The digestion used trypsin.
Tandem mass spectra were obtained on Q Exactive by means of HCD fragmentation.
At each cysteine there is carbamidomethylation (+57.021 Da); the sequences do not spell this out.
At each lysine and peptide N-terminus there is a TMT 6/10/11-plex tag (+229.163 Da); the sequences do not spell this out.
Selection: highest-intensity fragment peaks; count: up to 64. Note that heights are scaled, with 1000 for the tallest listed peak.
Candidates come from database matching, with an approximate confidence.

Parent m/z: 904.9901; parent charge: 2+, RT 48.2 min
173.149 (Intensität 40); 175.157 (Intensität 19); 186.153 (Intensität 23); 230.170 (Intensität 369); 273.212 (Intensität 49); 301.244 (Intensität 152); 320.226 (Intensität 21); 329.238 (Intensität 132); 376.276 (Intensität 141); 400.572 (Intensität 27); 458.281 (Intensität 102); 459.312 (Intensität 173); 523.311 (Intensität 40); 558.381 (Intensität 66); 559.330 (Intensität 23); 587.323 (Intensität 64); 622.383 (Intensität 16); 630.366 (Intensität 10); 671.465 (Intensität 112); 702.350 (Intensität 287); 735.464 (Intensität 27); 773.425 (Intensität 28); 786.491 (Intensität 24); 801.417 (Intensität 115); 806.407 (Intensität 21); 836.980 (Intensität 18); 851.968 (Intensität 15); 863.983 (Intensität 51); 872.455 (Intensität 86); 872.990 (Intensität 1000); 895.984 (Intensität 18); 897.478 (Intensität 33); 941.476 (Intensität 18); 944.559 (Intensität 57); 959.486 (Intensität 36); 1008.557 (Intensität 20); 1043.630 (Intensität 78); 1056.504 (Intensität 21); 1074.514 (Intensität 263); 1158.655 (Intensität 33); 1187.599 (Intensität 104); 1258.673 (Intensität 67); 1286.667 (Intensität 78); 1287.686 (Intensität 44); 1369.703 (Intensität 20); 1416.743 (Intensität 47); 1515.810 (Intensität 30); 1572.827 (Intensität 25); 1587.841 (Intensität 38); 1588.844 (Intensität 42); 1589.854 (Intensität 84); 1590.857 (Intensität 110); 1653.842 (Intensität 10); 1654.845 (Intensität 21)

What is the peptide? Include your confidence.
#1 VEEDVASDLVM[Oxidation]K | secure, 99%

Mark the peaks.
230.170 (whole tag), 301.244 (a(1)), 329.238 (b(1)), 376.276 (y(1)), 458.281 (b(2)), 459.312 (y(2)-CH4SO), 523.311 (y(2)), 558.381 (y(3)-CH4SO), 559.330 (a(3)), 587.323 (b(3)), 622.383 (y(3)), 671.465 (y(4)-CH4SO), 702.350 (b(4)), 735.464 (y(4)), 773.425 (a(5)), 786.491 (y(5)-CH4SO), 801.417 (b(5)), 872.455 (b(6)), 872.990 (precursor-CH4SO++), 895.984 (precursor-H2O++), 941.476 (b(7)-H2O), 944.559 (y(7)-CH4SO), 959.486 (b(7)), 1008.557 (y(7)), 1043.630 (y(8)-CH4SO), 1056.504 (b(8)-H2O), 1074.514 (b(8)), 1158.655 (y(9)-CH4SO), 1187.599 (b(9)), 1258.673 (a(10)), 1286.667 (b(10)), 1369.703 (b(11)-CH4SO), 1416.743 (y(11)-CH4SO)